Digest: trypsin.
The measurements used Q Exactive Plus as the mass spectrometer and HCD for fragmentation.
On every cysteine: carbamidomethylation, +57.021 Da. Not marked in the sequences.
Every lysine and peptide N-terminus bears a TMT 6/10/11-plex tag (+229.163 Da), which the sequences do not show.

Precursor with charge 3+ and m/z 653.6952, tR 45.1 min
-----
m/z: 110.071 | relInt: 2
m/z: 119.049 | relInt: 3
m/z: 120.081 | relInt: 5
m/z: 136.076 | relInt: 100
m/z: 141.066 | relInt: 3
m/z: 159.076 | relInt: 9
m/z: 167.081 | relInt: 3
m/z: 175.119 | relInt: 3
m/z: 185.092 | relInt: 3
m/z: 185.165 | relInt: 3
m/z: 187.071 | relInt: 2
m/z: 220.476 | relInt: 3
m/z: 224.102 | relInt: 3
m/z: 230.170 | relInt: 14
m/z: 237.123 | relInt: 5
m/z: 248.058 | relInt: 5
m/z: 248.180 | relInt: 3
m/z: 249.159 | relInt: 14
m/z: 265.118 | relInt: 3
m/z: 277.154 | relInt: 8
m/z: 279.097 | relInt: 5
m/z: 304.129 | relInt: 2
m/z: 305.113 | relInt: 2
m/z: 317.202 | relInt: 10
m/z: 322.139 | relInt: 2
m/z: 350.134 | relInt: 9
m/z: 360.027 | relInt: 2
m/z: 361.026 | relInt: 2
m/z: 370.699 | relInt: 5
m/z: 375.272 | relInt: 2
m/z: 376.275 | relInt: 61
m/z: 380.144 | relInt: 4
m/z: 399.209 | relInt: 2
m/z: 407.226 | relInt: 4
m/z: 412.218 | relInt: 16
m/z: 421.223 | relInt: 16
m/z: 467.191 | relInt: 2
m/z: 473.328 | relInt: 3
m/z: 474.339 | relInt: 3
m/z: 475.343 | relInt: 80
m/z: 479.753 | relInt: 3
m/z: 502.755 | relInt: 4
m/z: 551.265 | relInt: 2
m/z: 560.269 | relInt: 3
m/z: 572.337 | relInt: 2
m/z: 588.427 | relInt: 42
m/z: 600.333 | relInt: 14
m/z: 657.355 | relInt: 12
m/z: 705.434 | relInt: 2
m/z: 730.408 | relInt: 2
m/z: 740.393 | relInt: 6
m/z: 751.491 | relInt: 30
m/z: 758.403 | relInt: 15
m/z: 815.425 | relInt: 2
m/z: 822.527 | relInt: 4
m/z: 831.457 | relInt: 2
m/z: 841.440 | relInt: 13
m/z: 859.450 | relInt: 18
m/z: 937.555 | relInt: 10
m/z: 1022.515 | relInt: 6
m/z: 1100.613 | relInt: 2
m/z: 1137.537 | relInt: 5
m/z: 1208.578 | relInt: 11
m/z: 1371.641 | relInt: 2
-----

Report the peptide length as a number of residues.
It contains 13 residues.

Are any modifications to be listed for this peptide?
Reportable modification: yes; deamidation on N8.

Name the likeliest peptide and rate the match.
  SPWGTTYN(+0.98)AYLVK, 99%

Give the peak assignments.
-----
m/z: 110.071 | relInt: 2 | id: unknown
m/z: 119.049 | relInt: 3 | id: unknown
m/z: 120.081 | relInt: 5 | id: unknown
m/z: 136.076 | relInt: 100 | id: imm. Y
m/z: 141.066 | relInt: 3 | id: GT-H2O internal
m/z: 159.076 | relInt: 9 | id: GT internal
m/z: 167.081 | relInt: 3 | id: unknown
m/z: 175.119 | relInt: 3 | id: unknown
m/z: 185.092 | relInt: 3 | id: unknown
m/z: 185.165 | relInt: 3 | id: unknown
m/z: 187.071 | relInt: 2 | id: N(+0.98)A internal
m/z: 220.476 | relInt: 3 | id: unknown
m/z: 224.102 | relInt: 3 | id: unknown
m/z: 230.170 | relInt: 14 | id: intact tag
m/z: 237.123 | relInt: 5 | id: TY-CO internal
m/z: 248.058 | relInt: 5 | id: unknown
m/z: 248.180 | relInt: 3 | id: unknown
m/z: 249.159 | relInt: 14 | id: YL-CO internal
m/z: 265.118 | relInt: 3 | id: TY internal
m/z: 277.154 | relInt: 8 | id: YL internal
m/z: 279.097 | relInt: 5 | id: YN(+0.98) internal
m/z: 304.129 | relInt: 2 | id: unknown
m/z: 305.113 | relInt: 2 | id: unknown
m/z: 317.202 | relInt: 10 | id: b1
m/z: 322.139 | relInt: 2 | id: unknown
m/z: 350.134 | relInt: 9 | id: YN(+0.98)A internal
m/z: 360.027 | relInt: 2 | id: unknown
m/z: 361.026 | relInt: 2 | id: unknown
m/z: 370.699 | relInt: 5 | id: unknown
m/z: 375.272 | relInt: 2 | id: unknown
m/z: 376.275 | relInt: 61 | id: y1
m/z: 380.144 | relInt: 4 | id: TYN(+0.98) internal
m/z: 399.209 | relInt: 2 | id: unknown
m/z: 407.226 | relInt: 4 | id: unknown
m/z: 412.218 | relInt: 16 | id: unknown
m/z: 421.223 | relInt: 16 | id: unknown
m/z: 467.191 | relInt: 2 | id: unknown
m/z: 473.328 | relInt: 3 | id: unknown
m/z: 474.339 | relInt: 3 | id: unknown
m/z: 475.343 | relInt: 80 | id: y2
m/z: 479.753 | relInt: 3 | id: unknown
m/z: 502.755 | relInt: 4 | id: unknown
m/z: 551.265 | relInt: 2 | id: unknown
m/z: 560.269 | relInt: 3 | id: unknown
m/z: 572.337 | relInt: 2 | id: a3
m/z: 588.427 | relInt: 42 | id: y3
m/z: 600.333 | relInt: 14 | id: b3
m/z: 657.355 | relInt: 12 | id: b4
m/z: 705.434 | relInt: 2 | id: unknown
m/z: 730.408 | relInt: 2 | id: a5
m/z: 740.393 | relInt: 6 | id: b5-H2O
m/z: 751.491 | relInt: 30 | id: y4
m/z: 758.403 | relInt: 15 | id: b5
m/z: 815.425 | relInt: 2 | id: unknown
m/z: 822.527 | relInt: 4 | id: y5
m/z: 831.457 | relInt: 2 | id: a6
m/z: 841.440 | relInt: 13 | id: b6-H2O
m/z: 859.450 | relInt: 18 | id: b6
m/z: 937.555 | relInt: 10 | id: y6
m/z: 1022.515 | relInt: 6 | id: b7
m/z: 1100.613 | relInt: 2 | id: y7
m/z: 1137.537 | relInt: 5 | id: b8
m/z: 1208.578 | relInt: 11 | id: b9
m/z: 1371.641 | relInt: 2 | id: b10
-----

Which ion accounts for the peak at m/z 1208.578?
The peak at m/z 1208.578 belongs to b9, i.e. the first 9 residues (SPWGTTYNA), charge 1+.

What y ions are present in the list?
y1, y2, y3, y4, y5, y6 and y7.